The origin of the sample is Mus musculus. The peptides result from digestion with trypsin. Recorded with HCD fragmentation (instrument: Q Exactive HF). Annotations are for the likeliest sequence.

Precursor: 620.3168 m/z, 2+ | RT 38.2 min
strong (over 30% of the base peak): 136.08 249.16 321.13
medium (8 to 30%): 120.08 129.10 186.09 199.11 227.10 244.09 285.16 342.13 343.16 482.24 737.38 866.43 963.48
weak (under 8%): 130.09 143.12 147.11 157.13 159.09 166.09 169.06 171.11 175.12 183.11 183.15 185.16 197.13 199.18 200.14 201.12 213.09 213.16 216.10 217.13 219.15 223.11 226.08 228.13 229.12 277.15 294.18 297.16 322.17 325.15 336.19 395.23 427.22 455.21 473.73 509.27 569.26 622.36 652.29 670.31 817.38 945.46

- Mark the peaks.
  147.11 y1 | 294.18 y2 | 395.23 y3 | 509.27 y4 | 622.36 y5 | 737.38 y6 | 866.43 y7 | 963.48 y8 | 482.24 y8^2+ | 277.15 b2 | 129.10 y1-18 | 130.09 y1-17 | 945.46 y8-18 | 473.73 y8-17^2+ | 249.16 a2 | 199.11 int PE-28 | 200.14 int IN-28 | 201.12 int DI-28 | 216.10 int NT | 227.10 int PE | 228.13 int IN | 229.12 int DI | 342.13 int PED | 343.16 int DIN | 455.21 int PEDI | 569.26 int PEDIN | 670.31 int PEDINT | 120.08 Imm-F | 136.08 Imm-Y

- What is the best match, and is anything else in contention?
  1) LYPEDINTFK 99%

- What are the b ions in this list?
  b2.

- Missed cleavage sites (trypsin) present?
  None.